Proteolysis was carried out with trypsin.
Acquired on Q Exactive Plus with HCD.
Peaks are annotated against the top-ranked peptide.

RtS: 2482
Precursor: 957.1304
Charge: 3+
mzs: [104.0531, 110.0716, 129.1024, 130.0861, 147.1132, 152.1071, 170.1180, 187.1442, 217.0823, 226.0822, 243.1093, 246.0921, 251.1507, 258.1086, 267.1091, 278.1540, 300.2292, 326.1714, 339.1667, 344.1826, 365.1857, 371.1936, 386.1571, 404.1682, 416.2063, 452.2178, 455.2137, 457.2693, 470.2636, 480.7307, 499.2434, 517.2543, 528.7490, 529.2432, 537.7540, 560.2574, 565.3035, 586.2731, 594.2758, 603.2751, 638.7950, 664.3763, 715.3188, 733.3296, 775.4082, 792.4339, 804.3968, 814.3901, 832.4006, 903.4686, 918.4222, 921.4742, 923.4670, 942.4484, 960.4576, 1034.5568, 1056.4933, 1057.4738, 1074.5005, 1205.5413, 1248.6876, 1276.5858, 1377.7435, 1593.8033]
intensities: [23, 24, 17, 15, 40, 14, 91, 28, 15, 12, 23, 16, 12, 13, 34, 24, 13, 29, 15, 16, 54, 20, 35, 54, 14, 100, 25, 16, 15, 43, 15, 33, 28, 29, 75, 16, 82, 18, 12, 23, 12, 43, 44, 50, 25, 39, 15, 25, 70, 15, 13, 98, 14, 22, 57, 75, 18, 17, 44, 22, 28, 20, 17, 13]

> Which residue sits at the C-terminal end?
Lysine, symbol K.

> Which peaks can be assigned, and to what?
{"147.11": "y1+ +K", "278.15": "y2+ +M", "365.19": "y3+ +S", "452.22": "y4+ +S", "565.30": "y5+ +L", "664.38": "y6+ +V", "792.43": "y7+ +Q", "921.47": "y8+ +E", "1034.56": "y9+ +L", "1248.69": "y10+ +K[hydroxyisobutyryl]", "1377.74": "y11+ +E", "1593.80": "y13+ +SE", "267.11": "b2+ +EH", "404.17": "b3+ +H", "517.25": "b4+ +L", "733.33": "b6+ +SE", "832.40": "b7+ +V", "960.46": "b8+ +Q", "480.73": "b8++", "1074.50": "b9+ +N", "537.75": "b9++", "1205.54": "b10+ +M", "603.28": "b10++", "1276.59": "b11+ +A", "638.80": "b11++", "918.42": "b15++", "129.10": "y1-H2O+", "130.09": "y1-NH3+", "775.41": "y7-NH3+", "903.47": "y8-H2O+", "386.16": "b3-H2O+", "499.24": "b4-H2O+", "586.27": "b5-H2O+", "715.32": "b6-H2O+", "814.39": "b7-H2O+", "942.45": "b8-H2O+", "1056.49": "b9-H2O+", "1057.47": "b9-NH3+", "528.75": "b9-H2O++", "529.24": "b9-NH3++", "594.28": "b10-H2O++", "217.08": "internal SE", "243.11": "internal QN", "246.09": "internal NM", "251.15": "internal HL", "258.11": "internal EQ", "326.17": "internal EK[hydroxyisobutyryl]-H2O", "344.18": "internal EK[hydroxyisobutyryl]", "371.19": "internal LEQ", "457.27": "internal EK[hydroxyisobutyryl]L", "470.26": "internal LEQV", "560.26": "internal SEEK[hydroxyisobutyryl]", "104.05": "imm(M)", "110.07": "imm(H)"}

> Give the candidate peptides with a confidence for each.
EHHLSEVQNMASEEK[hydroxyisobutyryl]LEQVLSSMK
Probability correct: 0.90

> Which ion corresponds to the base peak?
The peak at m/z 452.2178 belongs to y4+, i.e. the last 4 residues (SSMK), charge 1+.

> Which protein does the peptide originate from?
Isocitrate dehydrogenase [NAD] subunit, mitochondrial (Idh3b, Q91VA7), residues 81 to 104.

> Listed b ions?
b2, b3, b4, b6, b7, b8, b9, b10, b11 and b15.